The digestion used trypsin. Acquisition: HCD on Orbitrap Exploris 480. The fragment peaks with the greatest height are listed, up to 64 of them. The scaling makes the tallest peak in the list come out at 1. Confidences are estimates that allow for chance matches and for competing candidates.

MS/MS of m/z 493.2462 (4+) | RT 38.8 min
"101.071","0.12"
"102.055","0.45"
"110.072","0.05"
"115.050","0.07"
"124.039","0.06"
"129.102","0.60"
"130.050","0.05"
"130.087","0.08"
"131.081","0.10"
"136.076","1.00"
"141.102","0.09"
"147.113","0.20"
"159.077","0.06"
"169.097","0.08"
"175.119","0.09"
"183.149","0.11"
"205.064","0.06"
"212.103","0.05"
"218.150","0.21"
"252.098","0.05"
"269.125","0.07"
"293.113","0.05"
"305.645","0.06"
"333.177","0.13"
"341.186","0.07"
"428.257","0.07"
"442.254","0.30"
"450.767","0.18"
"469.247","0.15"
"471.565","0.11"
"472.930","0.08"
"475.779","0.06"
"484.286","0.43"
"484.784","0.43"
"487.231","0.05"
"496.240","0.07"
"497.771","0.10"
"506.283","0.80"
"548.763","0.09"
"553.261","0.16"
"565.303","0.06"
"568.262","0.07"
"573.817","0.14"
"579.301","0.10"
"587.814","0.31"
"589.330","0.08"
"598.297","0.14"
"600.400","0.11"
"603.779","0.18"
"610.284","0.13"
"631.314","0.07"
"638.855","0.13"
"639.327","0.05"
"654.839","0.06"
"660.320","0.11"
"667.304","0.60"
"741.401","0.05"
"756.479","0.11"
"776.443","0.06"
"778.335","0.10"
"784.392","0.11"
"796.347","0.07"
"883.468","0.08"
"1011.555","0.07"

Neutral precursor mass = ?
1968.956 Da. Working: subtract the proton mass 1.00728 from the m/z, then multiply by 4.

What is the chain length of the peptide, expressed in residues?
18 amino acid residues.

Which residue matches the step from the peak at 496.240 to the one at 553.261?
The difference is 57.021, which corresponds to glycine (G), residue mass 57.021.

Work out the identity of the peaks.
147.113 (y1), 218.150 (y2), 333.177 (y3), 496.240 (y4), 553.261 (y5), 610.284 (y6), 305.645 (y6²⁺), 667.304 (y7), 796.347 (y8), 442.254 (b8²⁺), 1011.555 (b9), 506.283 (b9²⁺), 587.814 (b10²⁺), 129.102 (y1-H2O), 130.087 (y1-NH3), 778.335 (y8-H2O), 497.771 (b9-NH3²⁺), 579.301 (b10-NH3²⁺), 115.050 (int GG), 293.113 (int YE), 101.071 (imm. Q), 102.055 (imm. E), 136.076 (imm. Y)

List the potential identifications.
KVDSTRPVQYEGGGYDAK, 0.99